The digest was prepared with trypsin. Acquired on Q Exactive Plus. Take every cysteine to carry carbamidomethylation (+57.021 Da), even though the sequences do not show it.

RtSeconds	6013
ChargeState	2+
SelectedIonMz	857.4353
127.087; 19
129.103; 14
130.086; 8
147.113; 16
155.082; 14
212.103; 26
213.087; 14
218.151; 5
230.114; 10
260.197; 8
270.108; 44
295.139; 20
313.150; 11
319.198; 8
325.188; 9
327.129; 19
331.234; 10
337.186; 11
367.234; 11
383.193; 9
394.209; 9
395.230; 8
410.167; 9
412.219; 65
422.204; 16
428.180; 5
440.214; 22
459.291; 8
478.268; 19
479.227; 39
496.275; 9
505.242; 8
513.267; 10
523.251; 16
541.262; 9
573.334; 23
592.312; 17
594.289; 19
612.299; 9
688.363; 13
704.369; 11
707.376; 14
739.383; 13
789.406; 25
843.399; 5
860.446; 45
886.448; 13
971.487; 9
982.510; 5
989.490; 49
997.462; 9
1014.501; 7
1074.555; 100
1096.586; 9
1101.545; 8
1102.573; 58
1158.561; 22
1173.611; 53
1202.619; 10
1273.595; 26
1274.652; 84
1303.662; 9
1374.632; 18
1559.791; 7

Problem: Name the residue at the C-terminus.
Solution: Lysine (K)

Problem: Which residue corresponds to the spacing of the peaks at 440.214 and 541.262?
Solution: Peak-to-peak difference 101.048; matches threonine (T), residue mass 101.048.

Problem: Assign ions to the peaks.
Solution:
1274.65: y12
412.22: a5
1102.57: y10
1173.61: y11
989.49: y9
860.45: y8
270.11: b3
789.41: y7
573.33: y5
440.21: b5
594.29: b7-H2O
327.13: b4
127.09: a2
523.25: b6-H2O
147.11: y1
422.20: b5-H2O
155.08: b2
213.09: int(PD)
129.10: y1-H2O
707.38: b8-H2O
688.36: y6
513.27: a6
331.23: y3
612.30: b7
383.19: int(PDGL)
541.26: b6
971.49: y9-H2O
130.09: y1-NH3
459.29: y4
260.20: y2
1559.79: y15

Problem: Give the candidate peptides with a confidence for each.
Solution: GPDGLTALEATDNQAIK - very strong, 99%

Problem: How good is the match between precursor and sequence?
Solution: Calc. m/z 857.4363, error -1.2 ppm.

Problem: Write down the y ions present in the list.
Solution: y1, y2, y3, y4, y5, y6, y7, y8, y9, y10, y11, y12 and y15.